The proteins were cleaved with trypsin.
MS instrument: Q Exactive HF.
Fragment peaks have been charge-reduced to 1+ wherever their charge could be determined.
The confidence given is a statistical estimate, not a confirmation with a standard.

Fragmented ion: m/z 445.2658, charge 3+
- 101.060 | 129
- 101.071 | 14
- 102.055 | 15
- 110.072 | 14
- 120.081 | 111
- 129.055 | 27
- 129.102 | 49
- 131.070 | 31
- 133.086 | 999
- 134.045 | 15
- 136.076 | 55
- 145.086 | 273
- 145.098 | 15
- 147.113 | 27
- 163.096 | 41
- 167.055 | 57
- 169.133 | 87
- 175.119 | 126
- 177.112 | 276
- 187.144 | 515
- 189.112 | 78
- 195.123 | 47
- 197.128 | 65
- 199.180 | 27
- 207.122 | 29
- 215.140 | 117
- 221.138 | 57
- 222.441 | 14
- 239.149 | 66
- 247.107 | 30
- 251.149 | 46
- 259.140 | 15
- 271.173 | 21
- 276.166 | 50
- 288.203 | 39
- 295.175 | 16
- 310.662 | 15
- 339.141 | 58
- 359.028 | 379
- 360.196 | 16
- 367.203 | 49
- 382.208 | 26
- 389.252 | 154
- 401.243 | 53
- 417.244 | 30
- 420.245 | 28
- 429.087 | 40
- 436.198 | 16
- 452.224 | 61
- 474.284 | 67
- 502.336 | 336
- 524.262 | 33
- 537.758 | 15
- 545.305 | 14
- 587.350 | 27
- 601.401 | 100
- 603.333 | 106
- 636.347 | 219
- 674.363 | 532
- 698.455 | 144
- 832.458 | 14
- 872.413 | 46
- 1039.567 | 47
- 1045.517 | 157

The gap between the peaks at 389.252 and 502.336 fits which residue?
Between the peaks lies a gap of 113.084, matching leucine or isoleucine (L/I), for which the residue mass is 113.084.

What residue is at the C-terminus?
Arginine (R)

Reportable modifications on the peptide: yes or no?
No, none.

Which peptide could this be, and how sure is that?
NSHIALPVILTR
Conf.: very strong, 99%
Could also be: nothing close

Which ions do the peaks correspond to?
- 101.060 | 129 [n/a]
- 101.071 | 14 [n/a]
- 102.055 | 15 [n/a]
- 110.072 | 14 [imm(H)]
- 120.081 | 111 [n/a]
- 129.055 | 27 [n/a]
- 129.102 | 49 [n/a]
- 131.070 | 31 [n/a]
- 133.086 | 999 [n/a]
- 134.045 | 15 [n/a]
- 136.076 | 55 [n/a]
- 145.086 | 273 [n/a]
- 145.098 | 15 [n/a]
- 147.113 | 27 [n/a]
- 163.096 | 41 [n/a]
- 167.055 | 57 [n/a]
- 169.133 | 87 [n/a]
- 175.119 | 126 [y1+]
- 177.112 | 276 [n/a]
- 187.144 | 515 [n/a]
- 189.112 | 78 [n/a]
- 195.123 | 47 [n/a]
- 197.128 | 65 [n/a]
- 199.180 | 27 [n/a]
- 207.122 | 29 [n/a]
- 215.140 | 117 [n/a]
- 221.138 | 57 [n/a]
- 222.441 | 14 [n/a]
- 239.149 | 66 [n/a]
- 247.107 | 30 [n/a]
- 251.149 | 46 [n/a]
- 259.140 | 15 [y2-NH3+]
- 271.173 | 21 [n/a]
- 276.166 | 50 [y2+]
- 288.203 | 39 [n/a]
- 295.175 | 16 [n/a]
- 310.662 | 15 [n/a]
- 339.141 | 58 [b3+]
- 359.028 | 379 [n/a]
- 360.196 | 16 [n/a]
- 367.203 | 49 [b7++]
- 382.208 | 26 [n/a]
- 389.252 | 154 [y3+]
- 401.243 | 53 [n/a]
- 417.244 | 30 [n/a]
- 420.245 | 28 [n/a]
- 429.087 | 40 [n/a]
- 436.198 | 16 [n/a]
- 452.224 | 61 [b4+]
- 474.284 | 67 [n/a]
- 502.336 | 336 [y4+]
- 524.262 | 33 [n/a]
- 537.758 | 15 [n/a]
- 545.305 | 14 [n/a]
- 587.350 | 27 [n/a]
- 601.401 | 100 [y5+]
- 603.333 | 106 [n/a]
- 636.347 | 219 [b6+]
- 674.363 | 532 [n/a]
- 698.455 | 144 [y6+]
- 832.458 | 14 [b8+]
- 872.413 | 46 [n/a]
- 1039.567 | 47 [n/a]
- 1045.517 | 157 [n/a]

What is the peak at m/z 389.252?
The ion y3+ gives the peak at m/z 389.252; it corresponds to the last 3 residues (LTR), charge 1+.

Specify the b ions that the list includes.
b3, b4, b6, b7 and b8.